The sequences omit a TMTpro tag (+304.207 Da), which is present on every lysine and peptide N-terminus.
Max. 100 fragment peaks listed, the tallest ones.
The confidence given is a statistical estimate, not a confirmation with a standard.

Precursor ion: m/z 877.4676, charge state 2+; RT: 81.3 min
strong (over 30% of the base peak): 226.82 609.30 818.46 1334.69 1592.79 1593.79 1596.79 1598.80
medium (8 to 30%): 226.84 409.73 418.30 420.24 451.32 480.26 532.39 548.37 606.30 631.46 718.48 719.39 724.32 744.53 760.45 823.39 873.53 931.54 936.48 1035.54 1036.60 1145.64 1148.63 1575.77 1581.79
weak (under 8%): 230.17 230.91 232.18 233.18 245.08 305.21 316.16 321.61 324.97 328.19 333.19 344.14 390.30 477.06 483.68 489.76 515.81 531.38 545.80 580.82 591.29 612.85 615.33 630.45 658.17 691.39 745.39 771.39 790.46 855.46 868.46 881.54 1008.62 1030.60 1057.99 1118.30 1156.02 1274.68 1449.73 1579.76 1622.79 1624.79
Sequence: DGEIVIVDEFTGR
Conf.: secure, 99%
Mods: only the fixed ones; Formula: C71[13C]7H125N17[15N]2O26; Calculated monoisotopic mass: 1752.9219 Da; Precursor mass error: -0.7 ppm; Intensity explained: 40%; Cleavages seen: 9 of 12; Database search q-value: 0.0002; Protein: Protein translocase subunit SecA (secA, Q6MR29); Protein positions: 312-324; Taxon: Bdellovibrio bacteriovorus; Order not shown by the fragments: G2-E3, T11-R13
Peak labels: whole tag at 305.21 | y3-NH3 at 316.16 | int. IVD at 328.19 | y3 at 333.19 | int. VDE at 344.14 | b1 at 420.24 | y4 at 480.26 | y5-H2O at 591.29 | b3 at 606.30 | y5 at 609.30 | a4 at 691.39 | b4 at 719.39 | y6 at 724.32 | b5 at 818.46 | y7 at 823.39 | precursor-H2O(2+) at 868.46 | b6 at 931.54 | y8 at 936.48 | b7 at 1030.60 | y9 at 1035.54 | b8 at 1145.64 | y10 at 1148.63 | b9 at 1274.68 | y12 at 1334.69

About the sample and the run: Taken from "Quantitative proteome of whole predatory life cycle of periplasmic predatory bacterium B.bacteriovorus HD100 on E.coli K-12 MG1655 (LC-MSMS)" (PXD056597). Sample origin: Bdellovibrio bacteriovorus HD100. Sample conditions: strain: HD100 and K-12 MG1655; material: cell pellet; genotype: wild type; medium: Ca/HEPES buffer. Protein cleavage by trypsin. Spectra were acquired on Orbitrap Fusion Lumos.